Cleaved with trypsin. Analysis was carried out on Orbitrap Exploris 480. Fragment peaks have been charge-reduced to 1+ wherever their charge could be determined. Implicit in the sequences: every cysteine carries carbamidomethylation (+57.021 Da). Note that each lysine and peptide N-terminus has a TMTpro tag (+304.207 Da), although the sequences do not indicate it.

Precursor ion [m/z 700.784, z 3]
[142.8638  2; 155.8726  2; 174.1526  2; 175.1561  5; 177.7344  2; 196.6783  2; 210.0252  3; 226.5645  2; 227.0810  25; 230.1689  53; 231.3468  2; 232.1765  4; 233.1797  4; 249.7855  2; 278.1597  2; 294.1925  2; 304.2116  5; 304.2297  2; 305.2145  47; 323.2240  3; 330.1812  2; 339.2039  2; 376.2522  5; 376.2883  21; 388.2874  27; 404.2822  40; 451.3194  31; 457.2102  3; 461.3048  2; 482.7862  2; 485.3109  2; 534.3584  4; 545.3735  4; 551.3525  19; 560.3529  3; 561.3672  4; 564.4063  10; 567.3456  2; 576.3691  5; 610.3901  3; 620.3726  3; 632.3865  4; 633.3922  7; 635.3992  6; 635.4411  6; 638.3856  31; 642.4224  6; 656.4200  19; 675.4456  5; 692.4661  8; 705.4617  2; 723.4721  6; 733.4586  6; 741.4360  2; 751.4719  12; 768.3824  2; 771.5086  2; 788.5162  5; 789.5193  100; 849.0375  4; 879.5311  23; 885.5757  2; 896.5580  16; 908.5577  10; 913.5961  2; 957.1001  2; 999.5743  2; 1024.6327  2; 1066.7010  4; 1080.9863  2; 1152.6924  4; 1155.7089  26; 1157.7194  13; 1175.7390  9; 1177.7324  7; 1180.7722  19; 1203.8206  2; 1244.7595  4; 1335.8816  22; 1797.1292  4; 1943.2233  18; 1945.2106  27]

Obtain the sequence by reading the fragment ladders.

The precursor ion at m/z 700.784 carries charge 3+, so its neutral mass is 2099.330 Da.

y series, read from the C-terminus, starting from water plus a proton (19.018):
y1 451.3194: +432.3016 = K(+304.21)
y2 564.4063: +113.0869 = L/I
y3 635.4411: +71.0348 = A
y4 692.4661: +57.0250 = G
y5 789.5193: +97.0532 = P
End of the y ladder to MH+: 1310.82 = a stretch of undetermined residues

Reading the b ions from the N-terminus, with a proton (1.007) as the start:
b1 404.2822: +403.2749 = V with the terminal +304.21
b2 551.3525: +147.0703 = F
b3 638.3856: +87.0331 = S
b4 751.4719: +113.0863 = L/I
b5 879.5311: +128.0592 = Q

b 879.5311 plus y 789.5193 differs from the neutral mass plus two protons by 432.29 = K(+304.21)

VFSIQKPGALK matches; calculated mass 2099.329 Da. The mass differences alone cannot distinguish L from I.

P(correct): 99%
Fragment assignments: 451.3194 y1; 564.4063 y2; 635.4411 y3; 692.4661 y4; 789.5193 y5; 675.4456 y7 2+; 849.0375 y10 2+; 404.2822 b1; 551.3525 b2; 638.3856 b3; 751.4719 b4; 879.5311 b5; 656.4200 b6 2+; 733.4586 b8 2+; 723.4721 y8-NH3 2+; 620.3726 b3-H2O; 376.2883 a1; 610.3901 a3; 339.2039 int PGAL; 561.3672 int QK; 771.5086 int IQKP; 305.2145 cleaved tag